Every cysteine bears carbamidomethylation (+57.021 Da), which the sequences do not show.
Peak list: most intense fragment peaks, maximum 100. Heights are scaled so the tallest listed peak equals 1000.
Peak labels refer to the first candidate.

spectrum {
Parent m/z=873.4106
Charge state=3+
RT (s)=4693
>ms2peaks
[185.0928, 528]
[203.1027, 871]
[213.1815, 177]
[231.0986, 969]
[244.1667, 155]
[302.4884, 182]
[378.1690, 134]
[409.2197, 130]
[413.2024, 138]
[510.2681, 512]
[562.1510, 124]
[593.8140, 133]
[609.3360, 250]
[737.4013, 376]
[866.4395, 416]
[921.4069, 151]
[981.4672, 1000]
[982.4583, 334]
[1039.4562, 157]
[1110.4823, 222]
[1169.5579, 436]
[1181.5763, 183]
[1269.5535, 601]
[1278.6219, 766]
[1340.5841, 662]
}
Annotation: 409.2197 [y3]; 510.2681 [y4]; 609.3360 [y5]; 737.4013 [y6]; 866.4395 [y7]; 981.4672 [y8]; 1181.5763 [y10]; 1278.6219 [y11]; 231.0986 [b2]; 378.1690 [b3]; 1269.5535 [b10]; 1340.5841 [b11]; 203.1027 [a2]; 185.0928 [internal PS]; 413.2024 [internal PSID]
Interpretation: TEFCFLDRAEAPSIDEQVTAYR, very strong, 99%
Modified residues: only the fixed ones
Formula: C114H172N30O39S
Share of listed intensity explained: 78%
Bonds covered: 11 of 21
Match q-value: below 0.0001

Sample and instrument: The sample analysed here came from Microbacterium sp. Experimental condition: strain: HG3. Proteins were subjected to digestion with trypsin. Acquisition was done on Q Exactive HF.